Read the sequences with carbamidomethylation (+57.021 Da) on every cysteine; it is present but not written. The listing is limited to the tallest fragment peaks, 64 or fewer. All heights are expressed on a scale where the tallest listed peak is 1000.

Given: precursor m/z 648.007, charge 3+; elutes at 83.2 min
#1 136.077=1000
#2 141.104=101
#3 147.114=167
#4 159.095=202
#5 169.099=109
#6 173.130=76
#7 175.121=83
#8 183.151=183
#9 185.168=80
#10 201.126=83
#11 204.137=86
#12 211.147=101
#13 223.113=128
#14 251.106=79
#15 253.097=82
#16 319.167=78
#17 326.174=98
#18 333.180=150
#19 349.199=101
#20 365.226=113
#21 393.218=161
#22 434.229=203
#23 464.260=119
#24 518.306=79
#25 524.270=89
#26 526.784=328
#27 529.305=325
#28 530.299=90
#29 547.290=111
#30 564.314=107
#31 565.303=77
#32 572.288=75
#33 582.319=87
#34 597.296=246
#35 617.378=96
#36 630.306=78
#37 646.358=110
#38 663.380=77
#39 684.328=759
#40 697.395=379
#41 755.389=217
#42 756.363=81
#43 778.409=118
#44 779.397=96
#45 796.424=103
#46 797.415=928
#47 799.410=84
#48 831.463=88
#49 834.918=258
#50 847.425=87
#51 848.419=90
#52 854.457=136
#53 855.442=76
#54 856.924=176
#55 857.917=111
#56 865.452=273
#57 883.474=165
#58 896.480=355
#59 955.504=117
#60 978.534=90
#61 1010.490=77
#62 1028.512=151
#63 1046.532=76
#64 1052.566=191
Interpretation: QPAIATVDSYVISYTGEK
Probability: 99%
Chemical formula: C87H136N20O30; Calculated mass: 1940.9731 Da; Bonds covered: 9 of 17; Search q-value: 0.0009; From protein: Tenascin (TNC, P24821); Precursor neutral mass: 1940.999 Da; Order not fixed by the main ion series: Q1-D8, G16-E17
Ions assigned:
#1 136.077=1000 imm Y
#2 141.104=101 PA-CO internal
#3 147.114=167 y_1
#4 159.095=202 ?
#5 169.099=109 PA internal
#6 173.130=76 TV-CO internal
#7 175.121=83 ?
#8 183.151=183 ?
#9 185.168=80 ?
#10 201.126=83 TV internal
#11 204.137=86 ?
#12 211.147=101 ?
#13 223.113=128 ?
#14 251.106=79 SY internal
#15 253.097=82 ?
#16 319.167=78 ?
#17 326.174=98 ?
#18 333.180=150 y_3
#19 349.199=101 ?
#20 365.226=113 ?
#21 393.218=161 b_4-NH3
#22 434.229=203 y_4
#23 464.260=119 b_5-NH3
#24 518.306=79 ?
#25 524.270=89 ?
#26 526.784=328 ?
#27 529.305=325 ?
#28 530.299=90 ?
#29 547.290=111 ?
#30 564.314=107 b_6-H2O
#31 565.303=77 b_6-NH3
#32 572.288=75 ?
#33 582.319=87 ?
#34 597.296=246 y_5
#35 617.378=96 ?
#36 630.306=78 ?
#37 646.358=110 ?
#38 663.380=77 b_7-H2O
#39 684.328=759 y_6
#40 697.395=379 ?
#41 755.389=217 ?
#42 756.363=81 ?
#43 778.409=118 b_8-H2O
#44 779.397=96 b_8-NH3
#45 796.424=103 b_8
#46 797.415=928 y_7
#47 799.410=84 ?
#48 831.463=88 ?
#49 834.918=258 ?
#50 847.425=87 ?
#51 848.419=90 ?
#52 854.457=136 ?
#53 855.442=76 ?
#54 856.924=176 ?
#55 857.917=111 ?
#56 865.452=273 b_9-H2O
#57 883.474=165 b_9
#58 896.480=355 y_8
#59 955.504=117 ?
#60 978.534=90 ?
#61 1010.490=77 ?
#62 1028.512=151 b_10-H2O
#63 1046.532=76 b_10
#64 1052.566=191 ?

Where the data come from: This sample is of Homo sapiens origin. Sample conditions: strain: HK-2; material: cells; treatment: sodium oxalate. The digestion used trypsin. The mass spectrometer used was Q Exactive, with HCD as the fragmentation method.